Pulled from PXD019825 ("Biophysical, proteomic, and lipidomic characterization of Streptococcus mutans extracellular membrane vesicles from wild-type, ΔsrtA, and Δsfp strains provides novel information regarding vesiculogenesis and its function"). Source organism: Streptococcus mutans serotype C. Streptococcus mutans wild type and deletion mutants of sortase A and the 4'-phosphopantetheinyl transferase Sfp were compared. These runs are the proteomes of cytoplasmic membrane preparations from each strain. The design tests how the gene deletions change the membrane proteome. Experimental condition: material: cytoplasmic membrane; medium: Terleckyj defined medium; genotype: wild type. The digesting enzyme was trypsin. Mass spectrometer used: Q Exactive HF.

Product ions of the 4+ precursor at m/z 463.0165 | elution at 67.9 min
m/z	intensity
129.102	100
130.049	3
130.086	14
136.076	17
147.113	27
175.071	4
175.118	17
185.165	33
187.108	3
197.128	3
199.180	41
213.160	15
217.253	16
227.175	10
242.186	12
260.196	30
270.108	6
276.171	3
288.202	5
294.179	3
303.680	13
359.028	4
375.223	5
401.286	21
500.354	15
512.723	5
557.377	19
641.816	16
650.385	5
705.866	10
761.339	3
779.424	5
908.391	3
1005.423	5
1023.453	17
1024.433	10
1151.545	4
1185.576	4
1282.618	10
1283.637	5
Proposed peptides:
* IIVIKPGDSFEFKDIK [99%]
Mods: none | Theoretical neutral mass: 1848.0397 Da | Error: -1.5 ppm | Bonds covered: 9 of 15 | Source protein: L-ascorbate 6-phosphate lactonase (ulaG, A0AAX1K0S2) | Location: 162-177 | Organism: Streptococcus mutans | Neutral mass: 1848.037 Da
Assigned peaks:
* 147.113 = y(1)
* 260.196 = y(2)
* 375.223 = y(3)
* 650.385 = y(5)
* 779.424 = y(6)
* 1185.576 = y(10)
* 1282.618 = y(11)
* 641.816 = y(11)^2
* 705.866 = y(12)^2
* 227.175 = b(2)
* 129.102 = y(1)-H2O
* 130.086 = y(1)-NH3
* 242.186 = y(2)-H2O
* 199.180 = a(2)
* 270.108 = PGD internal